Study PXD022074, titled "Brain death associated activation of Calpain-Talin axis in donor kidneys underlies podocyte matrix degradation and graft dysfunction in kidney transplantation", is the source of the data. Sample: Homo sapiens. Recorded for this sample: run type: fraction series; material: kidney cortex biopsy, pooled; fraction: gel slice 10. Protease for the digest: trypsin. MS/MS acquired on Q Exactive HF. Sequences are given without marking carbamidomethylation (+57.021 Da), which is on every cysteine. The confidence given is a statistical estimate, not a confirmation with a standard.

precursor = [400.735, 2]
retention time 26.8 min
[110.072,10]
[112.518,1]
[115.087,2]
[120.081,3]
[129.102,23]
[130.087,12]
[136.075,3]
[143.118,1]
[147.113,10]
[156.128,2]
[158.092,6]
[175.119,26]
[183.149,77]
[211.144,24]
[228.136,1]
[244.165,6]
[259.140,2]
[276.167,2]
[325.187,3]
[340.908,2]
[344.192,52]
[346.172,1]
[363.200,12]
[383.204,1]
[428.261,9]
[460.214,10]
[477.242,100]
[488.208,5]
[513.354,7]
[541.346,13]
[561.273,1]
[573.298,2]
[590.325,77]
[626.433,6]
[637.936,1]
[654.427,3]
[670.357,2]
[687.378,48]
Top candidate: LPINSTR
Probability: 0.99
Share of listed intensity explained: 79% | Cleavages seen: 6 of 6 | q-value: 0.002 | Source protein: Mitochondrial antiviral-signaling protein (MAVS, Q7Z434) | Measured neutral mass: 799.455 Da | Residues the ladder does not order: none
Peak labels:
158.09 y1-17
175.12 y1
183.15 a2
211.14 b2
228.14 int. IN
259.14 y2-17
276.17 y2
325.19 int. PIN
344.19 y6^2
346.17 y3-17
363.20 y3
460.21 y4-17
477.24 y4
573.30 y5-17
590.33 y5
670.36 y6-17
687.38 y6